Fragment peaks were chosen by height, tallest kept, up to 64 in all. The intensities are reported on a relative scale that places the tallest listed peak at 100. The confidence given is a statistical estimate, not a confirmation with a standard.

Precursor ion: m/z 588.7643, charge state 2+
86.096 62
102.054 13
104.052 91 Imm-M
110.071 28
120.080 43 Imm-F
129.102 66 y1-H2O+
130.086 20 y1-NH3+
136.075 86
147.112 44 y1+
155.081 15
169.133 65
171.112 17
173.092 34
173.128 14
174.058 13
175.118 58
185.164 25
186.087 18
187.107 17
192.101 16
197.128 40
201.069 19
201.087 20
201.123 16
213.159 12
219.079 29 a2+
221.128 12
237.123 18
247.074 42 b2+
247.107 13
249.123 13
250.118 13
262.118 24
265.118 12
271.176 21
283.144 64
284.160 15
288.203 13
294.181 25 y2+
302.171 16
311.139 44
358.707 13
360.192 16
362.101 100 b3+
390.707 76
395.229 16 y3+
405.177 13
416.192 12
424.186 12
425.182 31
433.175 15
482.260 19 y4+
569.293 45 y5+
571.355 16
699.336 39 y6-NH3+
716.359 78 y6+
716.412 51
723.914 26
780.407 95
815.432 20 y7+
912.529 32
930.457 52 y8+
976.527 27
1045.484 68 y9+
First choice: MDDVFSSTFK - 99%
Mods: none
Mass error: -2.4 ppm
Matched intensity: 38%
Bonds covered: 9 of 9
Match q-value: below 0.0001
Order not shown by the fragments: none

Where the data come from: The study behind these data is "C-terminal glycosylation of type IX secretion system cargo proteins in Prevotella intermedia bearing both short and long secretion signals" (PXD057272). The sample is from Prevotella intermedia ATCC 25611 = DSM 20706. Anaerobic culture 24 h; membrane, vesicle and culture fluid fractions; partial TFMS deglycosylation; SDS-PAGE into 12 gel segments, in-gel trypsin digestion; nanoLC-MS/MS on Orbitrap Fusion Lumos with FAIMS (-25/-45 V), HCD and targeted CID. Conditions of this sample: strain: ATCC 25611; medium: brain-heart infusion and tryptic soy broth with hemin, vitamin K and cysteine; time: 24 h growth. Enzyme: trypsin. Data acquired on Orbitrap Fusion Lumos.